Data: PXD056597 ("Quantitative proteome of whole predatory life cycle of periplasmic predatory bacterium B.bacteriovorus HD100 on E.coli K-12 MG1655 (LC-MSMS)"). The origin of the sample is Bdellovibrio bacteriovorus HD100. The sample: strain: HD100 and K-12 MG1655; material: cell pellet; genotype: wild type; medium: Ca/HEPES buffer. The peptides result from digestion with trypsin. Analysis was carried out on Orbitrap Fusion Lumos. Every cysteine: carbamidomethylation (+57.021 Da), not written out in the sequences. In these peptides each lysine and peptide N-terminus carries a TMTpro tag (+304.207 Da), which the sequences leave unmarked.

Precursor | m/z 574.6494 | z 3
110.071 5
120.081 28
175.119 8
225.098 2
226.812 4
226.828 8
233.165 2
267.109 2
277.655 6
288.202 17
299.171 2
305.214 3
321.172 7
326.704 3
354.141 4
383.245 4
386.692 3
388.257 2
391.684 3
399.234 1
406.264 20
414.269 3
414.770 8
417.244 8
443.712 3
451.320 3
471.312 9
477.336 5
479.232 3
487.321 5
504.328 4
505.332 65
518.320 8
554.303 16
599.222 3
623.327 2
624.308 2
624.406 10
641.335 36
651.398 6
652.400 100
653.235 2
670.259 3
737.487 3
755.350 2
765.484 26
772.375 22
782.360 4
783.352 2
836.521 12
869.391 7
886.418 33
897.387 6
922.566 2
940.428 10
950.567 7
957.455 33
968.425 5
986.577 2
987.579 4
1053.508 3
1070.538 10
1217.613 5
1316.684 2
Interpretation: TVFLANMSHEIR
Est. probability: 95%
PTMs: only the fixed ones
Elemental formula: C70[13C]7H125N19[15N]2O21S
Calculated monoisotopic mass: 1720.9255 Da
Matched intensity: 85%
Protein's organism: Bdellovibrio bacteriovorus
Neutral mass: 1720.926 Da
Fragment assignments:
| m/z | ion |
|---|---|
| 110.07 | imm. H |
| 120.08 | imm. F |
| 175.12 | y1 |
| 225.10 | int(SH) |
| 267.11 | int(HE) |
| 277.66 | y4++ |
| 288.20 | y2 |
| 299.17 | int(LAN) |
| 305.21 | tag ion |
| 321.17 | y5++ |
| 354.14 | int(SHE) |
| 386.69 | y6++ |
| 399.23 | y3-H2O |
| 406.26 | b1 |
| 417.24 | y3 |
| 443.71 | y7++ |
| 477.34 | a2 |
| 479.23 | y8++ |
| 487.32 | b2-H2O |
| 505.33 | b2 |
| 554.30 | y4 |
| 623.33 | y5-H2O |
| 624.31 | y5-NH3 |
| 624.41 | a3 |
| 641.34 | y5 |
| 652.40 | b3 |
| 737.49 | a4 |
| 755.35 | y6-NH3 |
| 765.48 | b4 |
| 772.38 | y6 |
| 836.52 | b5 |
| 869.39 | y7-NH3 |
| 886.42 | y7 |
| 922.57 | a6 |
| 940.43 | y8-NH3 |
| 950.57 | b6 |
| 957.46 | y8 |
| 1053.51 | y9-NH3 |
| 1070.54 | y9 |
| 1217.61 | y10 |
| 1316.68 | y11 |